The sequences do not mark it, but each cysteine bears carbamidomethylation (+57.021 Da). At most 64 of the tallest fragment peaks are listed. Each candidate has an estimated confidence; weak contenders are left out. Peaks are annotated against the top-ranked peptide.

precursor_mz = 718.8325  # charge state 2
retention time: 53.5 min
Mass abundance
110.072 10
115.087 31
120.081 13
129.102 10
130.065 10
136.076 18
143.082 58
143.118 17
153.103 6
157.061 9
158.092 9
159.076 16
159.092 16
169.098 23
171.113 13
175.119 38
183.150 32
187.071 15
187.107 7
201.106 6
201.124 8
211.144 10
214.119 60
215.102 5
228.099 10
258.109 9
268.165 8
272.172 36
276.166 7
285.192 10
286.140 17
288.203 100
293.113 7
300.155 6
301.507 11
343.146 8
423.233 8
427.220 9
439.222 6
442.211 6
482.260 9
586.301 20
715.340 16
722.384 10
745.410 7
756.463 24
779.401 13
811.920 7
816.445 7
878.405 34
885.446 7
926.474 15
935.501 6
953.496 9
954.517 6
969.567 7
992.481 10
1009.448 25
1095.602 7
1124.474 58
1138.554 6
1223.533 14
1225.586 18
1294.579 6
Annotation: {"214.12": "b3", "1124.47": "y8", "143.08": "b2", "175.12": "y1", "878.41": "y6", "115.09": "a2", "1009.45": "y7", "586.30": "y4", "136.08": "Y immonium", "286.14": "internal AVD", "143.12": "internal AV-CO", "715.34": "y5", "1223.53": "y9", "171.11": "internal AV", "120.08": "F immonium", "158.09": "y1-NH3", "423.23": "y3", "276.17": "y2", "293.11": "internal YE", "187.11": "internal VD-CO", "1294.58": "y10", "215.10": "internal VD"}
Top candidate: AAAVDMYEYFTR
Confidence: 0.99
Mods: none; Chemical formula: C65H93N15O20S; Intensity explained: 47%; Protein match: Putative cytochrome P450 (cyp0908, Q70AR6); Protein positions: 190-201; Species: Streptomyces peucetius; Observed mass: 1435.650 Da

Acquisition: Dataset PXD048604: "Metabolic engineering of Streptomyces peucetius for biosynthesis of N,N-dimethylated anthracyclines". Sample origin: Streptomyces peucetius subsp. caesius. Proteins were digested with trypsin. Data were collected with HCD fragmentation on Q Exactive HF.